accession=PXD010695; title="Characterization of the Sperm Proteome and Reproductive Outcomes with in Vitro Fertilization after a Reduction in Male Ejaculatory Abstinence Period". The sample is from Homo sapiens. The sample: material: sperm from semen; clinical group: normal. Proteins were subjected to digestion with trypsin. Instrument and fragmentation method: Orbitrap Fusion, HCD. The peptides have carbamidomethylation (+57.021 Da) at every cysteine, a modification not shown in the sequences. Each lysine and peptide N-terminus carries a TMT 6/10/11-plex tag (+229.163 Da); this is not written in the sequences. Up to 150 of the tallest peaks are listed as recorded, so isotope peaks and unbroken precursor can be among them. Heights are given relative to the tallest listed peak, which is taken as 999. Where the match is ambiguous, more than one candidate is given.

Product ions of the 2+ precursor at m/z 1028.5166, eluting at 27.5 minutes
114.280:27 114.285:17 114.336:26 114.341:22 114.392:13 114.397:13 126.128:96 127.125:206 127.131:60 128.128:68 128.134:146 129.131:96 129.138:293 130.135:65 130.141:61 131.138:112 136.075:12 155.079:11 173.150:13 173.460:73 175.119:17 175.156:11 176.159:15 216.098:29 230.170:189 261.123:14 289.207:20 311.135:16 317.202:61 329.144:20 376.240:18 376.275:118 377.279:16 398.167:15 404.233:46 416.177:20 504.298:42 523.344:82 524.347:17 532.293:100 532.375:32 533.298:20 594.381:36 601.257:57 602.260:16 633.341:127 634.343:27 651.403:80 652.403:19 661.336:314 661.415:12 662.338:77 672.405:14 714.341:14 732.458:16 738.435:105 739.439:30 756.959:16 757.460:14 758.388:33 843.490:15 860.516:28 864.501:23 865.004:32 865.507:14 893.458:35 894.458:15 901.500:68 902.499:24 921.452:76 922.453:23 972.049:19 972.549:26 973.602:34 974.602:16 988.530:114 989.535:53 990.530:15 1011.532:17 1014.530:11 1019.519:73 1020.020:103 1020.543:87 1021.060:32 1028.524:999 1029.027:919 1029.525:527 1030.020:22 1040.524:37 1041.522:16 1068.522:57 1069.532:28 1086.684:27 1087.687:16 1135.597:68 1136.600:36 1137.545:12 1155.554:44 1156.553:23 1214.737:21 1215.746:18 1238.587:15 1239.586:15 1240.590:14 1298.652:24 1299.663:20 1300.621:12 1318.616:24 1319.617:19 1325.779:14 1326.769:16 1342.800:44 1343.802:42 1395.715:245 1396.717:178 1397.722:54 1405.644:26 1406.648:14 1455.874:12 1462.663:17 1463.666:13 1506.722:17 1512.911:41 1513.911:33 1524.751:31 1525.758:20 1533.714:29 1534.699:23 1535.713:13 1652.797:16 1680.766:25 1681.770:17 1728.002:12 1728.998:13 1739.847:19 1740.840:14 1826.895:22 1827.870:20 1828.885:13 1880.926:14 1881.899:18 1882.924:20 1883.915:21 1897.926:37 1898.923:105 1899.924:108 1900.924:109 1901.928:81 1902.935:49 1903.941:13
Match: SSQEPYFSYSGAFK, 90%
Elemental formula: C90[13C]8H140N18[15N]2O28; Mass error: -8.2 ppm; Bond coverage: 13 of 13; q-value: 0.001; Protein: Lactotransferrin (LTF, P02788); Observed mass: 2055.019 Da; Termini: one end was not made by the enzyme
Peak annotations:
- 126.128: reporter
- 127.125: reporter
- 127.131: reporter
- 128.128: reporter
- 128.134: reporter
- 129.131: reporter
- 129.138: reporter
- 130.135: reporter
- 130.141: reporter
- 131.138: reporter
- 136.075: immonium Y
- 216.098: internal SQ
- 230.170: intact tag
- 261.123: internal PY
- 289.207: a1
- 317.202: b1
- 376.240: a2
- 376.275: y1
- 377.279: y1 iso1
- 404.233: b2
- 504.298: a3
- 523.344: y2
- 524.347: y2 iso1
- 532.293: b3
- 533.298: b3 iso1
- 594.381: y3
- 633.341: a4
- 634.343: a4 iso1
- 651.403: y4
- 652.403: y4 iso1
- 661.336: b4
- 662.338: b4 iso1
- 738.435: y5
- 739.439: y5 iso1
- 758.388: b5
- 893.458: a6
- 894.458: a6 iso1
- 901.500: y6
- 902.499: y6 iso1
- 921.452: b6
- 922.453: b6 iso1
- 988.530: y7
- 989.535: y7 iso1
- 990.530: y7 iso2
- 1019.519: precursor-18(2+)
- 1020.020: precursor-17(2+)
- 1028.524: precursor(2+)
- 1029.027: precursor(2+) iso1
- 1029.525: precursor(2+) iso2
- 1030.020: precursor(2+) iso3
- 1040.524: a7
- 1041.522: a7 iso1
- 1068.522: b7
- 1069.532: b7 iso1
- 1135.597: y8
- 1136.600: y8 iso1
- 1137.545: b8-18
- 1155.554: b8
- 1156.553: b8 iso1
- 1298.652: y9
- 1299.663: y9 iso1
- 1318.616: b9
- 1319.617: b9 iso1
- 1395.715: y10
- 1396.717: y10 iso1
- 1397.722: y10 iso2
- 1405.644: b10
- 1406.648: b10 iso1
- 1462.663: b11
- 1463.666: b11 iso1
- 1524.751: y11
- 1525.758: y11 iso1
- 1533.714: b12
- 1680.766: b13
- 1681.770: b13 iso1
- 1739.847: y13
- 1740.840: y13 iso1